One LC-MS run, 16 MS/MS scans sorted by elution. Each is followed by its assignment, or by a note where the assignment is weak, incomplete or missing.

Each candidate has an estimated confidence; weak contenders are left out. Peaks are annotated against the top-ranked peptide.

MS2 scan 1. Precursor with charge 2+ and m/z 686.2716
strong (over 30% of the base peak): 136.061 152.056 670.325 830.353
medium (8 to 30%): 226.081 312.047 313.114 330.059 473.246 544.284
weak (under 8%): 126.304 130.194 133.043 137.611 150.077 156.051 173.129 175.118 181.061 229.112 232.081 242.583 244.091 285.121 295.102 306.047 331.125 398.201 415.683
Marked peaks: 175.118 y1 +R, 473.246 y4 +PNS, 544.284 y5 +A, 244.091 b2 +EN, 331.125 b3 +S, 670.325 y7-98, 830.353 y8-98, 415.683 y8-98(2+), 226.081 b2-18, 313.114 b3-18, 133.043 immonium C(cam)
Call: ENSLC(+57.02)GS(+79.97)APNSR (confidence 99%)
Elemental formula: C49H83N18O24PS
Mass error: +0.0 ppm
Intensity explained: 45%
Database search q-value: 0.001
Order taken from the database: E1-N2, L4-S7, P9-S11

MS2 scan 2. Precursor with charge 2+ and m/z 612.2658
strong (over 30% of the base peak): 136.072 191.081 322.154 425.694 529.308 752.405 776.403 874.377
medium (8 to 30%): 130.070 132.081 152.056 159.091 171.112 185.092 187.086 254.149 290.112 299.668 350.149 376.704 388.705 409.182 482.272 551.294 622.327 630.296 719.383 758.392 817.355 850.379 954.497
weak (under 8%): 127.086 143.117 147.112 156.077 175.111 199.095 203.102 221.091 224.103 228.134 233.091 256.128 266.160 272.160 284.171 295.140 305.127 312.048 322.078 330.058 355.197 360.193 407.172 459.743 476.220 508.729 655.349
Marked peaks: 147.112 y1 +K, 284.171 y2 +H, 482.272 y4 +PT, 817.355 y7 +PAS(+79.97), 409.182 y7(2+), 874.377 y8 +G, 350.149 b2 +YW, 407.172 b3 +G, 266.160 y2-18, 551.294 y5-98, 622.327 y6-98, 719.383 y7-98, 360.193 y7-98(2+), 776.403 y8-98, 388.705 y8-98(2+), 322.154 a2, 159.091 immonium W
Call: YWGPAS(+79.97)PTHK (confidence 98%)
Elemental formula: C54H75N14O17P
Mass error: -0.1 ppm
Intensity explained: 40%
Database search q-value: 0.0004
Order taken from the database: Y1-W2, P4-S6, P7-T8

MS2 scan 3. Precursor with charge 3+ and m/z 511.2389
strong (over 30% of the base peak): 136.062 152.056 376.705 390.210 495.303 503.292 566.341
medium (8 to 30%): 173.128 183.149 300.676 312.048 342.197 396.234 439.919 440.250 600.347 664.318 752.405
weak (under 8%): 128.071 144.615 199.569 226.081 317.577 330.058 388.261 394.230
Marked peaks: 390.210 y3 +SQR, 503.292 y4 +I, 600.347 y5 +P, 300.676 y5(2+), 664.318 b6, 342.197 y6-98(2+), 396.234 b4-98, 495.303 b5-98, 566.341 b6-98
Call: GRLS(+79.97)VAST(+79.97)PISQR (confidence 80%); else GRLS(+79.97)VAS(+79.97)TPISQR (confidence 15%)

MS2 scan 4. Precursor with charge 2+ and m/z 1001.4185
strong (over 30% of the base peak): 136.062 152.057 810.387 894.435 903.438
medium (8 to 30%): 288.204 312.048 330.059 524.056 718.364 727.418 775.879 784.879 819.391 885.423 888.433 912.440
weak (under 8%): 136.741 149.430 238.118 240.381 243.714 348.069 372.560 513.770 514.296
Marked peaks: 288.204 y2 +LR, 514.296 y4 +PE, 727.418 y6 +GR, 513.770 y9(2+) +PSD, 912.440 y8-17, 784.879 y15-98(2+), 238.118 b3-98
Call: APS(+79.97)DSSLGT(+79.97)PSDGRPELR (confidence 35%); else APS(+79.97)DS(+79.97)SLGTPSDGRPELR (confidence 20%); else APS(+79.97)DSS(+79.97)LGTPSDGRPELR (confidence 10%); else APSDSS(+79.97)LGT(+79.97)PSDGRPELR (confidence 5%)

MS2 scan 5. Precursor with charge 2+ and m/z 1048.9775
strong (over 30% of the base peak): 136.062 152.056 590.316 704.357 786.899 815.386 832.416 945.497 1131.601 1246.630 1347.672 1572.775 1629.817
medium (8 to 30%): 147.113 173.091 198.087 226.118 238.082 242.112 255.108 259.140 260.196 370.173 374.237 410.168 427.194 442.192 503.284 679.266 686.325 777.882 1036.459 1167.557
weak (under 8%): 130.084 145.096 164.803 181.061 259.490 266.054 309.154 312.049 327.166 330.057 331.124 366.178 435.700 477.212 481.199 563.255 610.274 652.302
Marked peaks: 147.113 y1 +K, 260.196 y2 +I, 374.237 y3 +N, 503.284 y4 +E, 590.316 y5 +S, 704.357 y6 +N, 832.416 y7 +Q, 945.497 y8 +I, 1131.601 y10 +SV, 1246.630 y11 +D, 1347.672 y12 +T, 1572.775 y14 +PQ, 786.899 y14(2+), 1629.817 y15 +G, 173.091 b2 +TA, 130.084 y1-17, 815.386 y7-17, 777.882 y14-18(2+), 242.112 b3-98, 370.173 b4-98, 427.194 b5-98, 652.302 b7-98, 1167.557 b12-98, 145.096 a2, 226.118 internal PQ, 309.154 internal PQT-18, 327.166 internal PQT, 331.124 internal NSE, 442.192 internal PQTD
Call: TAS(+79.97)QGPQTDSVIQNSENIK (confidence 80%); else T(+79.97)ASQGPQTDSVIQNSENIK (confidence 15%)

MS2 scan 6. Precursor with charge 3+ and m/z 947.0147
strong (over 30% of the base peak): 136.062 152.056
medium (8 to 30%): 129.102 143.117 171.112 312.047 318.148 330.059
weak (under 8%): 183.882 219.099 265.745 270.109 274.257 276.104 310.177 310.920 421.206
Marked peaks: 310.177 y2 +YK, 171.112 b2 +GL, 318.148 b3 +M(+15.99), 129.102 y1-18, 421.206 y3-18, 143.117 a2
Call: GLM(+15.99)AGGRPEGQYS(+79.97)EDEDT(+79.97)DTDEYK (confidence 10%); else GLM(+15.99)AGGRPEGQYS(+79.97)EDEDTDT(+79.97)DEYK (confidence 10%); else GLM(+15.99)AGGRPEGQY(+79.97)S(+79.97)EDEDTDTDEYK (confidence 10%); else GLM(+15.99)AGGRPEGQY(+79.97)SEDEDT(+79.97)DTDEYK (confidence 5%)

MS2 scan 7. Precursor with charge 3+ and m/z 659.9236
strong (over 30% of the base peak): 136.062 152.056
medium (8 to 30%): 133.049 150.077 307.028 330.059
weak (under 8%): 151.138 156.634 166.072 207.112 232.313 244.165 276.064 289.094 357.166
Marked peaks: 244.165 y2 +PK, 276.064 b2 +DC(+57.02)
Call: DC(+57.02)LC(+57.02)QLC(+57.02)AQPM(+15.99)SSS(+79.97)PK (confidence 40%); else DC(+57.02)LC(+57.02)QLC(+57.02)AQPM(+15.99)SS(+79.97)SPK (confidence 10%); else DC(+57.02)LC(+57.02)QLC(+57.02)AQPM(+15.99)S(+79.97)SSPK (confidence 10%)

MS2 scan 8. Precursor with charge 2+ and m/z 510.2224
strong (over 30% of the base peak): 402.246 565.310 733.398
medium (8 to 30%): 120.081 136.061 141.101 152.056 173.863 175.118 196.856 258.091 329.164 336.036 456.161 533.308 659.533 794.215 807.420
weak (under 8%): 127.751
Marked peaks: 175.118 y1 +R, 402.246 y4 +GLG, 565.310 y5 +Y, 733.398 y7-98, 258.091 b3-98
Call: GMS(+79.97)VYGLGR (confidence 99%)
Elemental formula: C40H67N12O15PS
Mass error: -0.5 ppm
Intensity explained: 56%
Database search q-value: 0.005
Order taken from the database: G1-V4, G6-G8

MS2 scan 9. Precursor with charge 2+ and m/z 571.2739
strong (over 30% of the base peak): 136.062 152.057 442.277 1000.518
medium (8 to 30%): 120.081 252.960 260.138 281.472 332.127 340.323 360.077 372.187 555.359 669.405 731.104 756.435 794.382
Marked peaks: 442.277 y4, 555.359 y5 +L, 669.405 y6 +N, 756.435 y7 +S, 120.081 immonium F
Call: AS(+79.97)FSNLPGLR (confidence 90%)
Elemental formula: C47H77N14O17P
Mass error: +0.3 ppm
Intensity explained: 37%
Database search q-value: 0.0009
Order taken from the database: A1-F3, P7-R10

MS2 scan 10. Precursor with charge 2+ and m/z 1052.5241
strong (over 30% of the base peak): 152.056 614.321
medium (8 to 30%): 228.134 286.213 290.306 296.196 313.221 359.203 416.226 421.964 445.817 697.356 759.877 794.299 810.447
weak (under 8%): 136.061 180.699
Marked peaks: 359.203 y3 +PSR, 416.226 y4 +G, 614.321 y6 +PT, 228.134 b3 +GLG, 697.356 y7-98, 810.447 y8-98
Call: GLGLGANLTEAQALT(+79.97)PTGPSR (confidence 90%)
Elemental formula: C86H147N26O33P
Mass error: -1.2 ppm
Intensity explained: 57%
Order taken from the database: G1-G3, L4-T15, P16-T17, P19-R21

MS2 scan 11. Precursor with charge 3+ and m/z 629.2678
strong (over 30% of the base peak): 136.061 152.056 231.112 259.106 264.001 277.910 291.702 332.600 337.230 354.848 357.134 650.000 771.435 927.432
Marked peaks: 771.435 y7, 259.106 b2 +(-17.03)-QF, 231.112 a2
Call: (-17.03)-QFGSNT(+79.97)S(+79.97)LHLLSSHSK (confidence 20%); else (-17.03)-QFGS(+79.97)NTS(+79.97)LHLLSSHSK (confidence 15%); else (-17.03)-QFGS(+79.97)NT(+79.97)SLHLLSSHSK (confidence 15%)

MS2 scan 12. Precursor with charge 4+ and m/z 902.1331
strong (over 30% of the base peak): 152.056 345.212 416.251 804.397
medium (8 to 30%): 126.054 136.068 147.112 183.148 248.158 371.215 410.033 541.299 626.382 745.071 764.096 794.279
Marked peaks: 147.112 y1 +K, 248.158 y2 +T, 345.212 y3 +P, 416.251 y4 +A, 626.382 y6 +PI
Call: YMAENPTAGVVQEEEEDNLEYDS(+79.97)DGNPIAPTK (confidence 30%); else YMAENPTAGVVQEEEEDNLEY(+79.97)DSDGNPIAPTK (confidence 15%); else YMAENPT(+79.97)AGVVQEEEEDNLEYDSDGNPIAPTK (confidence 10%)

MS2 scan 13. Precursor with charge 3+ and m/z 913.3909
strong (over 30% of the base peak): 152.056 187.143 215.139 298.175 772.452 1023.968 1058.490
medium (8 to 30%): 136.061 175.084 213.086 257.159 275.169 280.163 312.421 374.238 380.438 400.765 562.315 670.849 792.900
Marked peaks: 275.169 y2 +QK, 374.238 y3 +V, 562.315 y5 +ST, 772.452 y7 +PI, 215.139 b2 +TL, 257.159 y2-18, 1058.490 y19-98(2+), 298.175 b3-98, 187.143 a2
Call: TLT(+79.97)EPSVDFNHSDDFT(+79.97)PISTVQK (confidence 40%); else TLT(+79.97)EPSVDFNHS(+79.97)DDFTPISTVQK (confidence 10%); else TLTEPS(+79.97)VDFNHSDDFT(+79.97)PISTVQK (confidence 10%); else TLT(+79.97)EPS(+79.97)VDFNHSDDFTPISTVQK (confidence 5%)

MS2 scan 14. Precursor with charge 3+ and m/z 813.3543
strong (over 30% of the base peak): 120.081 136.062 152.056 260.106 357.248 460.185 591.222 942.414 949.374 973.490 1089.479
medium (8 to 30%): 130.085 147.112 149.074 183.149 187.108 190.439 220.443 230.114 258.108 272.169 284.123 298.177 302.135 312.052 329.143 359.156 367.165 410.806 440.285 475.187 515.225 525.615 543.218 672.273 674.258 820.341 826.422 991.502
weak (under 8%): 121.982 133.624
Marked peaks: 147.112 y1 +K, 357.248 y3 +PI, 942.414 y8, 1089.479 y9 +F, 260.106 b2 +MQ, 460.185 b4 +EA, 591.222 b5 +M, 820.341 b7 +TQ, 949.374 b8 +E, 130.085 y1-17, 440.285 y4-98, 991.502 y9-98, 674.258 b6-18, 187.108 internal VS, 230.114 internal TQ, 258.108 internal QE, 284.123 internal VSD-18, 302.135 internal VSD, 329.143 internal QEA, 359.156 internal TQE, 120.081 immonium F
Call: MQEAMTQEVSDVFSDTTT(+79.97)PIK (confidence 90%)
Elemental formula: C99H161N24O41PS2
Mass error: -0.8 ppm
Intensity explained: 68%
Order taken from the database: M1-Q2, E3-A4, T6-Q7, V9-V12, S14-T18, P19-I20

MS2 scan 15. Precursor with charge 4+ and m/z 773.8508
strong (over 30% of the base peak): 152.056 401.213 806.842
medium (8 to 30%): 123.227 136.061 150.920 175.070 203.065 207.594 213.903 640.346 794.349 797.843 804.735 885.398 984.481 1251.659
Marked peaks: 401.213 y3 +PER, 203.065 b2 +DS, 885.398 b8, 984.481 b9 +V, 640.346 y6-98, 806.842 y15-98(2+), 1251.659 b12-18, 175.070 a2
Call: DSLLDGHFVLATLSDTDSHSQDLGS(+79.97)PER (confidence 60%)

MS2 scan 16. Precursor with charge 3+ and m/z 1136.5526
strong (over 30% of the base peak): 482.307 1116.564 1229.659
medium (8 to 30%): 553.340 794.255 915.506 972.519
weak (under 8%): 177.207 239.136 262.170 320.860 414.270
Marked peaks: 482.307 y4, 553.340 y5 +A, 915.506 y9, 972.519 y10 +G, 1116.564 y12 +GS, 1229.659 y13 +L, 239.136 b5-98(2+)
Call: GPS(+79.97)PRPPATAYDAPASAFGSSLLGSGGSAFAPPLR (confidence 35%); else GPSPRPPATAYDAPASAFGS(+79.97)SLLGSGGSAFAPPLR (confidence 5%); else GPSPRPPATAYDAPAS(+79.97)AFGSSLLGSGGSAFAPPLR (confidence 5%); else GPSPRPPATAYDAPASAFGSS(+79.97)LLGSGGSAFAPPLR (confidence 5%)

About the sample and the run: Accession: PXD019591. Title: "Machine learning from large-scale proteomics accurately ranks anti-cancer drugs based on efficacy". Sampled organism(s): Homo sapiens. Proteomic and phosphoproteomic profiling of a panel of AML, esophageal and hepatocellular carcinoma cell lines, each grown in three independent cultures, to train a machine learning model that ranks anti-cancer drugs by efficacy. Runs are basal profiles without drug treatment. Sample conditions: material: cancer cell line. enzyme=trypsin. The experiment used Q Exactive Plus as its mass spectrometer.